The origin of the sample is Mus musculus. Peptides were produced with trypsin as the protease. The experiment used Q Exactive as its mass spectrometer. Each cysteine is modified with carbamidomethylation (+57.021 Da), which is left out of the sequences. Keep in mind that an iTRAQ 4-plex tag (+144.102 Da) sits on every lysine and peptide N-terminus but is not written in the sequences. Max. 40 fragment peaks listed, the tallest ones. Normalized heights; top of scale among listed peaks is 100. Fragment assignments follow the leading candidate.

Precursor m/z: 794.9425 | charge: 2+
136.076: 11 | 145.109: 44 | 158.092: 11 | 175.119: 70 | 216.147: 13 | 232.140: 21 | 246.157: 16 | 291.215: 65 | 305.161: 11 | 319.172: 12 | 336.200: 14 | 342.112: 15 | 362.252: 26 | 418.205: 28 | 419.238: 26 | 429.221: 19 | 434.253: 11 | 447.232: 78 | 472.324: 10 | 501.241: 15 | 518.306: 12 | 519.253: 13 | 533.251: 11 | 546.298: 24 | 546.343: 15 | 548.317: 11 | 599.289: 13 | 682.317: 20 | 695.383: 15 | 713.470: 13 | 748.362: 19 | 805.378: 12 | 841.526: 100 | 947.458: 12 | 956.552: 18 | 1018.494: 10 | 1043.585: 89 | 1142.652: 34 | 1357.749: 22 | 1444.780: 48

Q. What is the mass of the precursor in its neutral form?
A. With 1.00728 as the proton mass, (m/z − 1.00728) × 2 = 1587.870 Da.

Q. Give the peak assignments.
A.
y1: 175.119
y2: 246.157
y4: 472.324
y7: 713.470
y9: 841.526
y10: 956.552
y11: 1043.585
y12: 1142.652
y14: 1357.749
b1: 232.140
b2: 319.172
b3: 447.232
b4: 546.298
b6: 748.362
b7: 805.378
b9: 947.458
b10: 1018.494
y1-17: 158.092
b3-18: 429.221
a3: 419.238
a4: 518.306
tag ion: 145.109

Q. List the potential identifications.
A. SSQVSDGAAAVLLAR (confidence 0.99)

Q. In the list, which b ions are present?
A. b1, b2, b3, b4, b6, b7, b9 and b10.